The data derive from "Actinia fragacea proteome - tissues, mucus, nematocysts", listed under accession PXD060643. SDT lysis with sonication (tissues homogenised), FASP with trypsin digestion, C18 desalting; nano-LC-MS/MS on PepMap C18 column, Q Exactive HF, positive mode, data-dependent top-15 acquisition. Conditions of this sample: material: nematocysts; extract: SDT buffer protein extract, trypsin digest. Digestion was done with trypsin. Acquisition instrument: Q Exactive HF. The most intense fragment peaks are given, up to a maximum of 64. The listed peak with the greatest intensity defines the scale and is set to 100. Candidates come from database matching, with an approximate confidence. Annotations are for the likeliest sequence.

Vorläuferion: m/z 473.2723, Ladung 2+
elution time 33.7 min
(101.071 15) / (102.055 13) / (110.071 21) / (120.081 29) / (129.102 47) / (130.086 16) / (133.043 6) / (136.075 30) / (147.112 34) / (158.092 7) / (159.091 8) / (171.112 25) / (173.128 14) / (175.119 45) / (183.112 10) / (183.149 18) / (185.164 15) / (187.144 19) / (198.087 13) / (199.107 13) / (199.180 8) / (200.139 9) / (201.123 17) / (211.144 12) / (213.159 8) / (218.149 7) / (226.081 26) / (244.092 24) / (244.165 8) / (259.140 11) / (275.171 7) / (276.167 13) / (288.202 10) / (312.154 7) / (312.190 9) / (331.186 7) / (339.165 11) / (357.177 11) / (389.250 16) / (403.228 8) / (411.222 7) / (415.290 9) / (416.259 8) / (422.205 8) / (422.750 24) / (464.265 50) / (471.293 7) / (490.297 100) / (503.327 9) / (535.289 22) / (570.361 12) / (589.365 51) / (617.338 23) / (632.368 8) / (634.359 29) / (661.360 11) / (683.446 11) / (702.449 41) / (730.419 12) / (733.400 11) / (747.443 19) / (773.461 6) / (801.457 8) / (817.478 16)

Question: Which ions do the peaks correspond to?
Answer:
| m/z | ion |
|---|---|
| 175.119 | y1+ +R |
| 276.167 | y2+ +T |
| 389.250 | y3+ +I |
| 490.297 | y4+ +T |
| 589.365 | y5+ +V |
| 702.449 | y6+ +L |
| 817.478 | y7+ +D |
| 244.092 | b2+ +QD |
| 357.177 | b3+ +L |
| 158.092 | y1-NH3+ |
| 259.140 | y2-NH3+ |
| 226.081 | b2-H2O+ |
| 339.165 | b3-H2O+ |
| 101.071 | a1+ |
| 464.265 | precursor-H2O++ |

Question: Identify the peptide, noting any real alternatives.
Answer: QDLVTITR
Conf.: confident